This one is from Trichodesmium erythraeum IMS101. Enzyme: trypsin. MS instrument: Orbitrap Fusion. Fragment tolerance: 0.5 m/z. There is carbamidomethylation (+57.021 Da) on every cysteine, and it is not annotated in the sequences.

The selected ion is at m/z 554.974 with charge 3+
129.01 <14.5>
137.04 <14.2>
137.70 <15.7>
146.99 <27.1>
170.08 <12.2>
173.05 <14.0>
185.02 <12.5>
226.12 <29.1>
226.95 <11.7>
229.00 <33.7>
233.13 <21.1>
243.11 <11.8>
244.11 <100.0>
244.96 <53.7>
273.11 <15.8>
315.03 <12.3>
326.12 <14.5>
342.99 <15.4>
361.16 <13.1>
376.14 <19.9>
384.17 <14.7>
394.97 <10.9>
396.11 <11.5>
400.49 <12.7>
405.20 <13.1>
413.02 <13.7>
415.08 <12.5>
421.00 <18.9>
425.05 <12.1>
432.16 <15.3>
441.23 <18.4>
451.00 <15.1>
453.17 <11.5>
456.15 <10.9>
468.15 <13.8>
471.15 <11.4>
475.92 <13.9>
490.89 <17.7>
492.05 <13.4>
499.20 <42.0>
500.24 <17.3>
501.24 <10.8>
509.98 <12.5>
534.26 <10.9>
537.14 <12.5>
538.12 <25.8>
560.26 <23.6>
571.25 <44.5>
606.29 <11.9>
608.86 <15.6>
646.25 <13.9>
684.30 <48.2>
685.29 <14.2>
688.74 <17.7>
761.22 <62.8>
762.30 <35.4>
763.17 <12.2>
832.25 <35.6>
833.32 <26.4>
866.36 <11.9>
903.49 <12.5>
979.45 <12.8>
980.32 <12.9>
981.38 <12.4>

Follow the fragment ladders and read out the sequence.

Neutral mass 1661.900 Da (precursor m/z 554.974, 3+).

Stepping through the y ions from the C-terminus, beginning from water plus a proton (19.018):
y1 146.99: +127.97 = K/Q
y2 244.11: +97.12 = P
y4 456.15: +212.04 = a gap that could be D + P, or L/I + V
y5 571.25: +115.10 = D
y6 684.30: +113.05 = L/I
Last y ion to MH+: 978.61 = an open gap

In the b series, reading runs from the N-terminus and begins at a proton (1.007):
b 384.17: +383.16 = an open gap
b 499.20: +115.03 = D
b 646.25: +147.05 = F
b 761.22: +114.97 = D
b 832.25: +71.03 = A
b 979.45: +147.20 = F

Putting the steps together: [383.16 Da]DFDAFLD[212.04 Da]P(K/Q). This is not a full sequence. I and L are not distinguished.

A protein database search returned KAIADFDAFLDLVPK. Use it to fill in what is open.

Gap 383.16 -> KAIA (383.253)
Gap 212.04 -> LV (212.152)
The peptide's calculated mass is 1661.903 Da.

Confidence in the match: secure
Peak assignments:
y2: 244.11
b7: 761.22
y6: 684.30
y5: 571.25
b5: 499.20
b8: 832.25
b7 isotope: 762.30
y1: 146.99
b5 isotope: 500.24
b4: 384.17
y1-H2O: 129.01
y3-NH3: 326.12
y6 isotope: 685.29
b6: 646.25
b9: 979.45
a5: 471.15
y4: 456.15